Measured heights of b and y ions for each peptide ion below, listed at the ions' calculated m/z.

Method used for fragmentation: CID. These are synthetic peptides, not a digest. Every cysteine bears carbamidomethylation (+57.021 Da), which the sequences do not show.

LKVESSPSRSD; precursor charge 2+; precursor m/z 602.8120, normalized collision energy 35
242.186 | 22 b2
324.651 | 2 y6++
341.255 | 18 b3
470.297 | 10 b4
492.777 | 9 b9++
536.293 | 3 b10++
546.270 | 22 y10++
557.329 | 6 b5
561.263 | 35 y5
644.361 | 11 b6
648.295 | 18 y6
735.327 | 37 y7
828.446 | 1 b8
864.369 | 42 y8
963.438 | 100 y9

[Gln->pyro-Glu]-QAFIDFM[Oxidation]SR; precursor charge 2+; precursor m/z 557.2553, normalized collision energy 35
175.119 | 3 y1
262.151 | 7 y2
330.145 | 6 b3
392.687 | 5 y6++
409.186 | 15 y3
443.229 | 45 b4
466.221 | 18 y7++
501.739 | 2 y8++
671.282 | 100 y5
705.324 | 10 b6
784.366 | 8 y6
852.360 | 10 b7
939.392 | 3 b8

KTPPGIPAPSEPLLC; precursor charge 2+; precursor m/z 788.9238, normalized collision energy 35
230.150 | 1 b2
292.133 | 14 y2
481.277 | 1 b5
502.269 | 41 y4
586.819 | 2 b12++
594.361 | 58 b6
631.312 | 2 y5
643.361 | 11 b13++
691.414 | 35 b7
699.903 | 67 b14++
718.344 | 1 y6
762.451 | 32 b8
815.397 | 30 y7
859.504 | 1 b9
886.434 | 3 y8
946.536 | 5 b10
983.487 | 100 y9
1075.578 | 61 b11
1096.571 | 2 y10
1153.592 | 2 y11
1172.631 | 1 b12
1250.645 | 2 y12
1285.715 | 26 b13
1347.698 | 24 y13
1398.799 | 25 b14

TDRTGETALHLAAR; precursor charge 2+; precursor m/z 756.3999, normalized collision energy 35
317.193 | 1 y3
373.183 | 2 b3
430.277 | 3 y4
519.788 | 2 y10++
541.765 | 9 b10++
567.336 | 5 y5
570.312 | 1 y11++
598.307 | 7 b11++
633.826 | 8 b12++
648.363 | 100 y12++
660.295 | 7 b6
669.344 | 5 b13++
680.420 | 4 y6
705.876 | 2 y13++
832.380 | 2 b8
852.505 | 14 y8
945.464 | 6 b9
981.548 | 2 y9
1038.569 | 7 y10
1082.522 | 3 b10
1139.617 | 10 y11
1266.644 | 1 b12
1337.681 | 5 b13

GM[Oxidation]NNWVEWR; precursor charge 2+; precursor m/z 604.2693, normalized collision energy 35
175.119 | 5 y1
205.064 | 6 b2
319.107 | 3 b3
361.198 | 63 y2
388.198 | 1 y5++
433.150 | 11 b4
445.219 | 1 y6++
490.241 | 100 y3
502.241 | 4 y7++
575.759 | 6 y8++
589.309 | 68 y4
619.229 | 22 b5
718.298 | 25 b6
775.389 | 34 y5
847.340 | 17 b7
889.432 | 13 y6
1003.474 | 41 y7
1033.420 | 14 b8